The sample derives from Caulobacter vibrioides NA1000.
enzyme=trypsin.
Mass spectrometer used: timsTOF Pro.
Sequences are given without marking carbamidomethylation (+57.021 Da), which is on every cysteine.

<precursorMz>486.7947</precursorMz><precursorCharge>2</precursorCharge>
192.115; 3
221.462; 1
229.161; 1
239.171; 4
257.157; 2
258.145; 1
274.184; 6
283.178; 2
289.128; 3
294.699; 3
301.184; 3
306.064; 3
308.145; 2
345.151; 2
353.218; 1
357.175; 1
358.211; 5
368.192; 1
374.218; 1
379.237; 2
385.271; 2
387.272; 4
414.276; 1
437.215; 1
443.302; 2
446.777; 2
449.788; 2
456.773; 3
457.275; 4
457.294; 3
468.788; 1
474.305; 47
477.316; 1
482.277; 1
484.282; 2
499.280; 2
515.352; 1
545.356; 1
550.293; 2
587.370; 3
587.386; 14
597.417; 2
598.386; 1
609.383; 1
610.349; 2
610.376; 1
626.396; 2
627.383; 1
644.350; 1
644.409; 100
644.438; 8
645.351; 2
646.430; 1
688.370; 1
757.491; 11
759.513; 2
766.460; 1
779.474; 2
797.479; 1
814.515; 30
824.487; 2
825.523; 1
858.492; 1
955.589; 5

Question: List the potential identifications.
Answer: {"GTGLGLSLVR": "secure, 99%"}

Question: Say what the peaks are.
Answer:
ion	m/z
y2	274.184
y3	387.272
y4	474.305
y5	587.386
y6	644.409
y7	757.491
y8	814.515
b6	499.280
y2-NH3	257.157
y4-NH3	457.275
y6-H2O	626.396
y6-NH3	627.383
y8-NH3	797.479
b5-H2O	368.192
GLS internal	258.145

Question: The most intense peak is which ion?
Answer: m/z 644.409 is labelled y6, which refers to the last 6 residues (GLSLVR), charge 1+.

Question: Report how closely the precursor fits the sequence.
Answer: Calculation gives m/z 486.7955, hence an error of -1.6 ppm.

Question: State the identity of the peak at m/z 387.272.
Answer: The m/z 387.272 peak is y3, meaning the last 3 residues (LVR), charge 1+.

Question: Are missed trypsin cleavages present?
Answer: Missed cleavages: none.